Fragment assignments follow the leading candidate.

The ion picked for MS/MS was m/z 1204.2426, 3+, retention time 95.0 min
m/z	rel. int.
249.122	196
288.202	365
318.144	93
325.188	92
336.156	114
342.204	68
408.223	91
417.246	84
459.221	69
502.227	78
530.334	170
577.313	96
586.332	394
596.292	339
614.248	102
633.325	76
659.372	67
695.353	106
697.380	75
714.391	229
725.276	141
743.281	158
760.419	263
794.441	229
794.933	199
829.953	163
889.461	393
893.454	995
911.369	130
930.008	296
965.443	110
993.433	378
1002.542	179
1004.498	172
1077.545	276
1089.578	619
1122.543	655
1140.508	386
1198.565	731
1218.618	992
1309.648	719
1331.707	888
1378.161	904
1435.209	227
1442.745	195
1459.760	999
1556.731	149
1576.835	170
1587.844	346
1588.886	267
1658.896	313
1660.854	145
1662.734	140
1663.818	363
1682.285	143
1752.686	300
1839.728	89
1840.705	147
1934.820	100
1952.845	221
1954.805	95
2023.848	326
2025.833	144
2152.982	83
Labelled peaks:
288.202 → y2
417.246 → y3
530.334 → y4
659.372 → y5
760.419 → y6
889.461 → y7
1002.542 → y8
1089.578 → y9
1218.618 → y10
1331.707 → y11
1459.760 → y12
1587.844 → y13
794.441 → y13 2+
1658.896 → y14
829.953 → y14 2+
930.008 → y16 2+
1309.648 → y24 2+
1378.161 → y25 2+
1556.731 → y28 2+
249.122 → b2
336.156 → b3
614.248 → b5
743.281 → b6
993.433 → b8
1752.686 → b16
1839.728 → b17
1952.845 → b18
2023.848 → b19
1140.508 → b21 2+
1442.745 → y12-NH3
318.144 → b3-H2O
725.276 → b6-H2O
911.369 → b17-H2O 2+
1934.820 → b18-H2O
1198.565 → p-NH3 3+
Suggested sequence: TFSYDEIHGQDSGAEDSIAKQIESLETELELR (0.99)
Monoisotopic mass: 3609.6958 Da; Intensity explained: 66%; Bond coverage: 22 of 31; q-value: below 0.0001; From protein: Chromosome-associated kinesin KIF4 (Kif4, P33174); Residues: 800-831; Organism: Mus musculus; Precursor neutral mass: 3609.706 Da
Apparently also in the isolation window: LLDFGSLSNLQVTQPTVGMNFK (2+), giving b3 342.204, y3 408.223, b6 633.325, y6 695.353, y8 893.454

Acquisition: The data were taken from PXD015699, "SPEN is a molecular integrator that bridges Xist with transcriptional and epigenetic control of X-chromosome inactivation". The sample was sourced from Mus musculus. Recorded for this sample: material: nuclear extract; extract: GFP-trap immunoprecipitate. The enzyme used for digestion was trypsin. Fragmentation: HCD; instrument: Q Exactive HF-X.